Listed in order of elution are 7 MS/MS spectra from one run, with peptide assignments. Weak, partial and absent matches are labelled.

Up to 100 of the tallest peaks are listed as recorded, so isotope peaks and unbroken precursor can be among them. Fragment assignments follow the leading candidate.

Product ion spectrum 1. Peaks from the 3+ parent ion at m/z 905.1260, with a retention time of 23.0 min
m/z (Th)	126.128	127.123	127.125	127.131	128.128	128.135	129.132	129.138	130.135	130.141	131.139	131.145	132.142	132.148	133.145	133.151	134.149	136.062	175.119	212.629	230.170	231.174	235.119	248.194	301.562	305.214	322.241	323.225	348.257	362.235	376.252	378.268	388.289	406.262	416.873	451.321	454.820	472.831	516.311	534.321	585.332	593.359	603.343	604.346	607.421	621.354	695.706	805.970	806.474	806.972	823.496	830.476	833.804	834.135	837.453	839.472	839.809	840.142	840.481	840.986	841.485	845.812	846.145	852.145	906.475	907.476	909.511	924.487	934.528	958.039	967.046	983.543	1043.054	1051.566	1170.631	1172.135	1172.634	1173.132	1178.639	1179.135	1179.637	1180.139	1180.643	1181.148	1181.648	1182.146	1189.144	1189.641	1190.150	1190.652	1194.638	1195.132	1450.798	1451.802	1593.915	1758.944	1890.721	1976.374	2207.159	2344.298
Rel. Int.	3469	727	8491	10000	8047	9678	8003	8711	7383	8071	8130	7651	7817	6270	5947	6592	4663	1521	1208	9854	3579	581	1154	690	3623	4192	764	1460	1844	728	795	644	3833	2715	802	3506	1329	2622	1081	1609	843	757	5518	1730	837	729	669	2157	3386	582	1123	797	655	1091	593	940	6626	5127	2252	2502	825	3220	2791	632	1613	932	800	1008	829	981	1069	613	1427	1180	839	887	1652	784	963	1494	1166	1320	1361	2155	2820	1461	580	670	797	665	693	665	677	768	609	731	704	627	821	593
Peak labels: 127.131 [reporter], 128.135 [reporter], 129.138 [reporter], 127.125 [reporter], 131.139 [reporter], 130.141 [reporter], 128.128 [reporter], 129.132 [reporter], 132.142 [reporter], 131.145 [reporter], 130.135 [reporter], 133.151 [reporter], 132.148 [reporter], 133.145 [reporter], 603.343 [b3-98], 134.149 [reporter], 305.214 [intact tag], 451.321 [y1], 126.128 [reporter], 806.474 [y4-17], 406.262 [b1], 805.970 [y8(2+)], 604.346 [b3-98 iso1], 534.321 [b2], 823.496 [y4], 516.311 [b2-18], 607.421 [y2], 934.528 [y5-18], 127.123 [reporter], 378.268 [a1], 1593.915 [y8-17], 837.453 [b5-98]
Rank 1: [+304.2071]-TQS[+79.9663]PHS[+79.9663]PK[+304.2071]EESERK[+304.2071] picked at isotope +1
P(correct): 0.95
Elemental formula: C91[13C]21H187N25[15N]6O41P2 | Calculated monoisotopic mass: 2711.3503 Da | Species: Mus musculus

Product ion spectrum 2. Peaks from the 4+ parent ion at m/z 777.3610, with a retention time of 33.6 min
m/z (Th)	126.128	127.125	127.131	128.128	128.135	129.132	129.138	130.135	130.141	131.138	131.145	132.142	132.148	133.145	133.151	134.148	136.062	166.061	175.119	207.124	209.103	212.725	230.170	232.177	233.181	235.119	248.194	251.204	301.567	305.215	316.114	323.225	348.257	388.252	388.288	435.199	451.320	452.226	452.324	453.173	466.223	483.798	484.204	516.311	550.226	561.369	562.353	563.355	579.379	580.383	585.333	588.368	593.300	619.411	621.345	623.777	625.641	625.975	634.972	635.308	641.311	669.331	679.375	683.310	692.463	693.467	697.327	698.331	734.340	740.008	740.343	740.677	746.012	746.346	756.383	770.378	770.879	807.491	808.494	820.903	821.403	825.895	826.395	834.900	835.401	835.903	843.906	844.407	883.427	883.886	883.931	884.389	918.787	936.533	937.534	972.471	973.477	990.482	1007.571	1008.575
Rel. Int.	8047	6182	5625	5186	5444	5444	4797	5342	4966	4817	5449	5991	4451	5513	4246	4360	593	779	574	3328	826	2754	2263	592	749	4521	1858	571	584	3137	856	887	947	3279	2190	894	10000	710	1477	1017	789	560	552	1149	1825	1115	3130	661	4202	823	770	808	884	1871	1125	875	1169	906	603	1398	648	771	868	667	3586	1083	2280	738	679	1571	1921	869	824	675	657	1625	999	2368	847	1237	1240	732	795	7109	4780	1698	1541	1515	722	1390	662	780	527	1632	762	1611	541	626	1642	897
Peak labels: 451.320 [y1], 126.128 [reporter], 127.125 [reporter], 132.142 [reporter], 127.131 [reporter], 133.145 [reporter], 131.145 [reporter], 128.135 [reporter], 129.132 [reporter], 130.135 [reporter], 128.128 [reporter], 130.141 [reporter], 131.138 [reporter], 129.138 [reporter], 132.148 [reporter], 134.148 [reporter], 133.151 [reporter], 579.379 [y2], 692.463 [y3], 305.215 [intact tag], 562.353 [y2-17], 807.491 [y4], 550.226 [PHAED internal], 1007.571 [y6], 936.533 [y5], 452.324 [y1 iso1], 883.886 [b13-98(2+)], 516.311 [b2-98], 621.345 [y8(2+)], 561.369 [y2-18], 693.467 [y3 iso1], 453.173 [HAED internal], 1008.575 [y6 iso1], 435.199 [EPHA internal], 316.114 [AED internal], 808.494 [y4 iso1], 580.383 [y2 iso1], 884.389 [b13-98(2+) iso1], 937.534 [y5 iso1], 683.310 [b3-98], 563.355 [y2-17 iso1], 484.204 [PQEE internal]
Rank 1: [+304.2071]-T[+79.9663]QS[+79.9663]SGQDGRPQEEPHAEDLQK[+304.2071] picked at isotope +1
P(correct): 0.55
Close rivals: [+304.2071]-TQS[+79.9663]S[+79.9663]GQDGRPQEEPHAEDLQK[+304.2071] picked at isotope +1 (0.20); [+304.2071]-T[+79.9663]QSS[+79.9663]GQDGRPQEEPHAEDLQK[+304.2071] picked at isotope +1 (0.20)
The peaks do not settle the modification site.
Species: Mus musculus

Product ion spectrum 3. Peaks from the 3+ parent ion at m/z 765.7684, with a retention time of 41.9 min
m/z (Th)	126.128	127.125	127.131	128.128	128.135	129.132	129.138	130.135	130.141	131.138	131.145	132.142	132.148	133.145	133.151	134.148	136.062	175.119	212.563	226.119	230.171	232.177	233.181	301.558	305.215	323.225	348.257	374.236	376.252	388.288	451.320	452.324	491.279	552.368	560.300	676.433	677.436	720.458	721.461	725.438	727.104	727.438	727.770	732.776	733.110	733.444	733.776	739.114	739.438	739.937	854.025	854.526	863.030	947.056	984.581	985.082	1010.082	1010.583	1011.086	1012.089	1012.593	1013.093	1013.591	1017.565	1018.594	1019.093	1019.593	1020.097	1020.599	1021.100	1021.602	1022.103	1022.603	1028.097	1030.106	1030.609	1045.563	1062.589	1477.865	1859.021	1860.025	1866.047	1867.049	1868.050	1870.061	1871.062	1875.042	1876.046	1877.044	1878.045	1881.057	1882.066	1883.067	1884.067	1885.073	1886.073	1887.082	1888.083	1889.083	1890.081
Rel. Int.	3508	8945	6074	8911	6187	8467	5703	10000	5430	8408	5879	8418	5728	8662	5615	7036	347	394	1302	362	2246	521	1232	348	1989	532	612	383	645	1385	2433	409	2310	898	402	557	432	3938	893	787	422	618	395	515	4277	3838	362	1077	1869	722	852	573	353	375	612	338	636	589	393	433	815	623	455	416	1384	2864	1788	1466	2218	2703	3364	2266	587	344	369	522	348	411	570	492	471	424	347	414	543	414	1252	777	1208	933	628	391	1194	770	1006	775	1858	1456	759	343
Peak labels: 130.135 [reporter], 127.125 [reporter], 128.128 [reporter], 133.145 [reporter], 129.132 [reporter], 132.142 [reporter], 131.138 [reporter], 134.148 [reporter], 128.135 [reporter], 127.131 [reporter], 131.145 [reporter], 132.148 [reporter], 129.138 [reporter], 133.151 [reporter], 130.141 [reporter], 733.110 [prec-98(3+)], 720.458 [y4], 733.444 [prec-98(3+) iso1], 126.128 [reporter], 451.320 [y1], 491.279 [b2], 305.215 [intact tag], 739.438 [b8-98(2+)], 552.368 [y2], 721.461 [y4 iso1], 854.025 [y10-98(2+)], 739.937 [b8-98(2+) iso1], 376.252 [b1], 348.257 [a1], 854.526 [y10-98(2+) iso1], 1477.865 [b8-98], 452.324 [y1 iso1], 560.300 [b3-98], 733.776 [prec-98(3+) iso2], 1045.563 [b7-98]
Rank 1: [+304.2071]-ADS[+79.9663]RESLK[+304.2071]PATK[+304.2071]
P(correct): 0.95
Elemental formula: C78[13C]21H171N20[15N]6O32P | Calculated monoisotopic mass: 2294.2817 Da | Species: Mus musculus

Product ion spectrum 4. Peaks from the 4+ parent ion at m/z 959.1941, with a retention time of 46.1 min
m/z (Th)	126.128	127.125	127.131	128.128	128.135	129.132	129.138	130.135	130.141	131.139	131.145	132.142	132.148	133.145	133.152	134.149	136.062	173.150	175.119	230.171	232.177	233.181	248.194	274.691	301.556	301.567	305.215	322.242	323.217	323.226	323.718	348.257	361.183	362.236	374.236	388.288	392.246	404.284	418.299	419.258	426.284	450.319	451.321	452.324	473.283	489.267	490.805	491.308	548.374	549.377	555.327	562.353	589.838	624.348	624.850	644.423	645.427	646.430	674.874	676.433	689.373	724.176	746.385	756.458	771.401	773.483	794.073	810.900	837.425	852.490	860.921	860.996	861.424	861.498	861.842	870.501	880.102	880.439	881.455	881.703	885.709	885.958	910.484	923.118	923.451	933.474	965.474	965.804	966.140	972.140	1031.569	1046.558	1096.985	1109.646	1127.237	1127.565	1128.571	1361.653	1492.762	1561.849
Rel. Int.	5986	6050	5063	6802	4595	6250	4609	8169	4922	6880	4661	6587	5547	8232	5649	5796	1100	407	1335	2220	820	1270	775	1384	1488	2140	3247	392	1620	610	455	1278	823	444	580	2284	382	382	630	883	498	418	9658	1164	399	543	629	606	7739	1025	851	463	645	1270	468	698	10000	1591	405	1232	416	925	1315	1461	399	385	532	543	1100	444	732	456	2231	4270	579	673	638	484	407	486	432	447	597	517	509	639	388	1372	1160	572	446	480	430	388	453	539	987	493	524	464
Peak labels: 645.427 [y3], 451.321 [y1], 133.145 [reporter], 130.135 [reporter], 548.374 [y2], 131.139 [reporter], 128.128 [reporter], 132.142 [reporter], 129.132 [reporter], 127.125 [reporter], 126.128 [reporter], 134.149 [reporter], 133.152 [reporter], 132.148 [reporter], 127.131 [reporter], 130.141 [reporter], 131.145 [reporter], 129.138 [reporter], 128.135 [reporter], 305.215 [intact tag], 323.217 [y3(2+)], 646.430 [y3 iso1], 756.458 [y4-17], 274.691 [y2(2+)], 452.324 [y1 iso1], 549.377 [y2 iso1], 419.258 [b1], 555.327 [b4(2+)], 589.838 [b5-98(2+)], 490.805 [b3(2+)], 491.308 [b3(2+) iso1], 426.284 [b2(2+)], 323.718 [y3(2+) iso1], 1031.569 [y6], 1109.646 [b4], 773.483 [y4]
Rank 1: [+304.2071]-NK[+304.2071]EES[+79.9663]S[+79.9663]EDEEK[+304.2071]ES[+79.9663]EEEQPPK[+304.2071]
P(correct): 0.98
Elemental formula: C127[13C]28H252N29[15N]8O67P3 | Calculated monoisotopic mass: 3832.7364 Da | Species: Mus musculus

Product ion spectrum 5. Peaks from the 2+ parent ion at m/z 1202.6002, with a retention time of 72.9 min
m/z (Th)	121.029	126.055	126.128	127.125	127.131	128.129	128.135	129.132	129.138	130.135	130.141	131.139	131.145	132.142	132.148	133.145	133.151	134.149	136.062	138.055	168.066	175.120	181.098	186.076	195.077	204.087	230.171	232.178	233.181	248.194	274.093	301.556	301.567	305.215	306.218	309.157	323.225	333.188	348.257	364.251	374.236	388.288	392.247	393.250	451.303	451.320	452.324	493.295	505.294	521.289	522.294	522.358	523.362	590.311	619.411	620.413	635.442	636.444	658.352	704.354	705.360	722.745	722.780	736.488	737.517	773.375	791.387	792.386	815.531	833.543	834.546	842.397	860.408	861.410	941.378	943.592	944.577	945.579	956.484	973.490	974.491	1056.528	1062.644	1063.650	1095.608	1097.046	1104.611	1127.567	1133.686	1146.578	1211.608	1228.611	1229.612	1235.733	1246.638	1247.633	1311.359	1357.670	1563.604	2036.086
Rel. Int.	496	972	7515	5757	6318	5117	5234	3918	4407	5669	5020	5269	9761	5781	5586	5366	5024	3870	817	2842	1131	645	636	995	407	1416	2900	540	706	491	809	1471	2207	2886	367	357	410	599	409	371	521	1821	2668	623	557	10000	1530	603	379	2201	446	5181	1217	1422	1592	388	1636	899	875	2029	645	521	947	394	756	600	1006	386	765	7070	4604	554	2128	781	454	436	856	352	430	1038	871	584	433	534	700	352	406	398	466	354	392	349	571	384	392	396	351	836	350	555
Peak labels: 451.320 [y1], 131.145 [reporter], 126.128 [reporter], 833.543 [y5], 127.131 [reporter], 132.142 [reporter], 127.125 [reporter], 130.135 [reporter], 132.148 [reporter], 133.145 [reporter], 131.139 [reporter], 128.135 [reporter], 522.358 [y2], 128.129 [reporter], 133.151 [reporter], 130.141 [reporter], 834.546 [y5 iso1], 129.138 [reporter], 129.132 [reporter], 134.149 [reporter], 305.215 [intact tag], 392.247 [b1], 521.289 [b2], 704.354 [b4-98], 635.442 [y3], 452.324 [y1 iso1], 590.311 [b3-98], 523.362 [y2 iso1], 791.387 [b5-98], 636.444 [y3 iso1], 944.577 [y6-17], 815.531 [y5-18], 705.360 [b4-98 iso1], 393.250 [b1 iso1], 493.295 [a2], 1063.650 [y7 iso1], 1133.686 [y8], 522.294 [b2 iso1], 943.592 [y6-18], 1062.644 [y7], 736.488 [y4], 792.386 [b5-98 iso1], 364.251 [a1], 306.218 [intact tag iso1], 945.579 [y6-17 iso1]
Rank 1: [+304.2071]-SES[+79.9663]NSS[+79.9663]ITATQPTLAK[+304.2071] picked at isotope +1
P(correct): 0.70
Close rivals: [+304.2071]-SESNS[+79.9663]S[+79.9663]ITATQPTLAK[+304.2071] picked at isotope +1 (0.15)
The peaks do not settle the modification site.
Species: Mus musculus

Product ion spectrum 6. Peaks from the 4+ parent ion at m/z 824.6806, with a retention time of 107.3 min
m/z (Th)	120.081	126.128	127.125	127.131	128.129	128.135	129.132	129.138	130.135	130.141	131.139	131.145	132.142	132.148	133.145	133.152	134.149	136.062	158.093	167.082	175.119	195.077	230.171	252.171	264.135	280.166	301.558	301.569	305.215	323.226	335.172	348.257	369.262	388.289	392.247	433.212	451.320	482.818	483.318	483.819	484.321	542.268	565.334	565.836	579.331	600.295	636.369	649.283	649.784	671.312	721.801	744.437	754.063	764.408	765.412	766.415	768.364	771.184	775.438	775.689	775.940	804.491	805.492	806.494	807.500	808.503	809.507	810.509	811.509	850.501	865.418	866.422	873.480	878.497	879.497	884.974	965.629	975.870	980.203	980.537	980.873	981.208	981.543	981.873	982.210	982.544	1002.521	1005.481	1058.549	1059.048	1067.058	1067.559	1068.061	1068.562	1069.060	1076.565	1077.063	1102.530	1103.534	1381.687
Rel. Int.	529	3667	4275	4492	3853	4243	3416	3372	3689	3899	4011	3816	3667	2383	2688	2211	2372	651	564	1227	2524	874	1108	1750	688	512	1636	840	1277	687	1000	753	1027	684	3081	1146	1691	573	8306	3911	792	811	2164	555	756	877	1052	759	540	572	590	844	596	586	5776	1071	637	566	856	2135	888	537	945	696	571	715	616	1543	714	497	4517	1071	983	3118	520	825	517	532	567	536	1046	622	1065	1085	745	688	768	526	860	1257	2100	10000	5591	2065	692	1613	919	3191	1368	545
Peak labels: 483.318 [b3(2+)], 127.131 [reporter], 127.125 [reporter], 128.135 [reporter], 131.139 [reporter], 483.819 [b3(2+) iso1], 130.141 [reporter], 128.129 [reporter], 131.145 [reporter], 130.135 [reporter], 126.128 [reporter], 132.142 [reporter], 129.132 [reporter], 129.138 [reporter], 133.145 [reporter], 175.119 [y1], 132.148 [reporter], 134.149 [reporter], 133.152 [reporter], 305.215 [intact tag], 369.262 [b1(2+)], 873.480 [y8], 744.437 [y7], 484.321 [b3(2+) iso2], 1002.521 [y9], 158.093 [y1-17], 965.629 [b3]
Rank 1: [+304.2071]-K[+304.2071]LDPAQS[+79.9663]AS[+79.9663]RENLLEEQGSIALR picked at isotope +2
P(correct): 0.85
Elemental formula: C122[13C]14H233N35[15N]4O50P2 | Calculated monoisotopic mass: 3292.6715 Da | Species: Mus musculus

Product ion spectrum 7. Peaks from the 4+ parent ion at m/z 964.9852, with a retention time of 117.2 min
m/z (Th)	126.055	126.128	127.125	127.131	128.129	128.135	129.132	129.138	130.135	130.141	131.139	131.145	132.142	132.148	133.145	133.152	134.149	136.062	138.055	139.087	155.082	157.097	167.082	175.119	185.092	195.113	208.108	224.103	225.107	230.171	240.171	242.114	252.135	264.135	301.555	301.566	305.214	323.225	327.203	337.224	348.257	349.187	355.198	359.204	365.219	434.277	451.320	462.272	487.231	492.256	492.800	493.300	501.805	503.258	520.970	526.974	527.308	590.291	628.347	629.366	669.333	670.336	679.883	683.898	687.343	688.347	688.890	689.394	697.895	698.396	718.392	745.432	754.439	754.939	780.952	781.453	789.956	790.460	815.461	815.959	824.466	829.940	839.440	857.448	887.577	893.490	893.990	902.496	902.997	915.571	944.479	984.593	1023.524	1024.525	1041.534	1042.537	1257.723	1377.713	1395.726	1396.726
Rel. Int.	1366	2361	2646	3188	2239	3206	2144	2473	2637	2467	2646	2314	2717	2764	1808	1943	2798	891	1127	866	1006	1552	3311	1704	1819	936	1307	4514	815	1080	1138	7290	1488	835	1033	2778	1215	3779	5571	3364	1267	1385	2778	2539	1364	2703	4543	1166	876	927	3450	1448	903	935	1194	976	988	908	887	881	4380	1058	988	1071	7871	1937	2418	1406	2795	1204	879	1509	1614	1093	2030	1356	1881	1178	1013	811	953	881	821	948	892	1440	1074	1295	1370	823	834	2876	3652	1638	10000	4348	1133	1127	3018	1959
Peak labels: 1041.534 [y11], 687.343 [y7], 242.114 [PSG internal], 224.103 [PSG-18 internal], 669.333 [y7-18], 1042.537 [y11 iso1], 1023.524 [y11-18], 492.800 [b6-98(2+)], 128.135 [reporter], 127.131 [reporter], 1395.726 [y15], 984.593 [b6-98], 134.149 [reporter], 355.198 [GLPS internal], 132.148 [reporter], 132.142 [reporter], 127.125 [reporter], 131.139 [reporter], 130.135 [reporter], 359.204 [y3], 129.138 [reporter], 130.141 [reporter], 688.890 [b10-98(2+)], 126.128 [reporter], 131.145 [reporter], 128.129 [reporter], 129.132 [reporter], 780.952 [b12-98(2+)], 1396.726 [y15 iso1], 133.152 [reporter], 688.347 [y7 iso1], 133.145 [reporter], 175.119 [y1], 1024.525 [y11-18 iso1], 745.432 [b11-98(2+)], 252.135 [y5(2+)], 493.300 [b6-98(2+) iso1], 689.394 [b10-98(2+) iso1], 349.187 [PPPG internal], 365.219 [PPGL internal], 781.453 [b12-98(2+) iso1], 305.214 [intact tag], 462.272 [PPPGL internal], 1377.713 [y15-18], 670.336 [y7-18 iso1], 824.466 [b13-98(2+)], 857.448 [y9], 503.258 [y5], 492.256 [b10(3+)], 590.291 [y6], 887.577 [a5], 829.940 [b12(2+)], 944.479 [y10], 915.571 [b5], 839.440 [y9-18], 225.107 [PSG-18 internal iso1]
Rank 1: [+304.2071]-RLNNLS[+79.9663]PASHLASSS[+79.9663]PPPGLPSGLPSGLPSGSPSR picked at isotope +1
P(correct): 0.55
Close rivals: [+304.2071]-RLNNLS[+79.9663]PASHLASSSPPPGLPS[+79.9663]GLPSGLPSGSPSR picked at isotope +1 (0.20); [+304.2071]-RLNNLS[+79.9663]PASHLASS[+79.9663]SPPPGLPSGLPSGLPSGSPSR picked at isotope +1 (0.10)
The peaks do not settle the modification site.
Species: Mus musculus

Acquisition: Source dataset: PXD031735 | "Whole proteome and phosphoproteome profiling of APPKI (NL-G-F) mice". Species: Mus musculus. Recorded for this sample: material: brain. Proteins were subjected to digestion with trypsin. MS/MS on Q Exactive HF, fragmentation by HCD.